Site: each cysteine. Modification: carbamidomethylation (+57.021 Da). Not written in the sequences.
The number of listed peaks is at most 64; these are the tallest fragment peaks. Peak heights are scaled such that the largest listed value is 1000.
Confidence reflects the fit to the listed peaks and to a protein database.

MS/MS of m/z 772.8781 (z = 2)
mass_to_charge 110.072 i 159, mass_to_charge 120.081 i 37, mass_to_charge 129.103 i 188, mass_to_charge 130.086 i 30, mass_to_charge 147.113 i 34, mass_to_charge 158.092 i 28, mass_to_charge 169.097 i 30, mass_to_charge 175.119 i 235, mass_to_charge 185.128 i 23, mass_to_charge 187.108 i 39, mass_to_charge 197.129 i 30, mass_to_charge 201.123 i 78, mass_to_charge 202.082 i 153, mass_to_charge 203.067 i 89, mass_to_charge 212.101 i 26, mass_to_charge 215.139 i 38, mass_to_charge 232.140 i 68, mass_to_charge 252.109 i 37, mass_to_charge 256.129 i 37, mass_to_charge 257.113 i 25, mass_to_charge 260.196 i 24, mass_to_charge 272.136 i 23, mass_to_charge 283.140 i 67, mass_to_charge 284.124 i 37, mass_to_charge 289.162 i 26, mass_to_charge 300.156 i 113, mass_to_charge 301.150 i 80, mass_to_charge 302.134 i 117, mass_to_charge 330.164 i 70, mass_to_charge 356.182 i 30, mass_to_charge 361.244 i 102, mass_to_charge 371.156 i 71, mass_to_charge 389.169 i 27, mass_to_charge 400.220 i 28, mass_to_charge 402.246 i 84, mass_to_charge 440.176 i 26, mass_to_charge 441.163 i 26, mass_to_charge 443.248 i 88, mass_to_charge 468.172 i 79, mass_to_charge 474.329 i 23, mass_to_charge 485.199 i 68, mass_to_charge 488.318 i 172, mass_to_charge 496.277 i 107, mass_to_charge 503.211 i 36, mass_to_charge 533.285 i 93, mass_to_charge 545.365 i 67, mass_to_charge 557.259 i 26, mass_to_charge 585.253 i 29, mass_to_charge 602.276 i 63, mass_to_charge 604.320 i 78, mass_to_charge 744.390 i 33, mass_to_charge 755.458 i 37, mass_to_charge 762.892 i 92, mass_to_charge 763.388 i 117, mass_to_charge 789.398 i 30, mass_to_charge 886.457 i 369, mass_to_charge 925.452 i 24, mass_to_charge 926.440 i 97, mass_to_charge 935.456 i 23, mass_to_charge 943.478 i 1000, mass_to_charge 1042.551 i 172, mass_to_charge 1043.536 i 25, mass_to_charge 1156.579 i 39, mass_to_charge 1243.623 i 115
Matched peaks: 175.119 y1 +R; 289.162 y2 +N; 402.246 y3 +L; 533.285 y4 +M; 604.320 y5 +A; 789.398 y7 +NA; 886.457 y8 +P; 943.478 y9 +G; 1042.551 y10 +V; 1156.579 y11 +N; 1243.623 y12 +S; 203.067 b2 +SD; 302.134 b3 +V; 389.169 b4 +S; 503.211 b5 +N; 602.276 b6 +V; 158.092 y1-17; 272.136 y2-17; 926.440 y9-17; 284.124 b3-18; 371.156 b4-18; 485.199 b5-18; 585.253 b6-17; 169.097 internal VS-18; 187.108 internal VS; 202.082 internal SN; 212.101 internal PN; 283.140 internal PNA; 301.150 internal VSN; 400.220 internal VSNV
Plausible peptides:
1) SDVSNVGPNAAMLNR, probability 99%
Modifications: none
Mass error: +0.2 ppm
Intensity explained: 62%
Cleavages seen: 12 of 14
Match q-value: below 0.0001
Source protein: Asl1-like glycosyl hydrolase catalytic domain-containing protein (NCU09647, Q7S276)
Protein positions: 371-385
Residues the ladder does not order: S1-D2, N9-A10

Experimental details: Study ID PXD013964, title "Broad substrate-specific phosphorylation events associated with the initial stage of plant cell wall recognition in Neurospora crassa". The biological material was derived from Neurospora crassa. Sample conditions: strain: FGSC 2489; genotype: wild type; medium: Vogel's salts, pre-grown on 2% sucrose; treatment: D-galacturonic acid + L-rhamnose; dose: 1 mM each; time: 2 minute. Proteins were subjected to digestion with trypsin. Recorded on Q Exactive.